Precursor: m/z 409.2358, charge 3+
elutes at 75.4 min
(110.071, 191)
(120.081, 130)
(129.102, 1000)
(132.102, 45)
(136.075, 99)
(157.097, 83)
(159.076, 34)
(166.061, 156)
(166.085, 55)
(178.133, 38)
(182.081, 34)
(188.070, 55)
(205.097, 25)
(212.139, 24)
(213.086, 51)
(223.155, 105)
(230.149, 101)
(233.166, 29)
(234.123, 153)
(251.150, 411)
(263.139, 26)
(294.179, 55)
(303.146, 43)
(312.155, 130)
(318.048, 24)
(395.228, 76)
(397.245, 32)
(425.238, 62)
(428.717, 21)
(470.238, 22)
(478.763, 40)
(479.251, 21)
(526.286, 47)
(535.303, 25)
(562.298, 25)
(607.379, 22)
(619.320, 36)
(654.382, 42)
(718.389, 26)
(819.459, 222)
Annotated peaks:
129.102  a2
251.150  int(LH)
819.459  y7
110.071  Imm-H
120.081  Imm-F
312.155  int(PDV)
223.155  int(LH-CO)
230.149  int(TK)
157.097  b2
395.228  y3
425.238  int(PDVI)
294.179  y2
166.085  y1
213.086  int(PD)
526.286  int(PDVIT)
654.382  int(PDVITK)
478.763  y8++
619.320  b6
718.389  b7
535.303  y9++
212.139  int(TK-H2O)
607.379  y5
Match: GVLHPDVITKF [99%]
Elemental formula: C58H92N14O15
Precursor mass error: -0.9 ppm
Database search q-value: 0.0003
Source protein: Phenylalanine--tRNA ligase beta subunit (FARSB, Q9NSD9)
Position in protein: 562-572

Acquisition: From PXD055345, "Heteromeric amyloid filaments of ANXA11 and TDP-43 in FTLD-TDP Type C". The analysed material came from Homo sapiens. Sample details: material: prefrontal cortex, sarkosyl-insoluble filament extract; clinical group: FTLD-TDP type C; extract: sarkosyl-insoluble, chymotrypsin digest; fraction: 1. Digestion of the proteins employed chymotrypsin. Instrument and fragmentation method: Q Exactive Plus, HCD.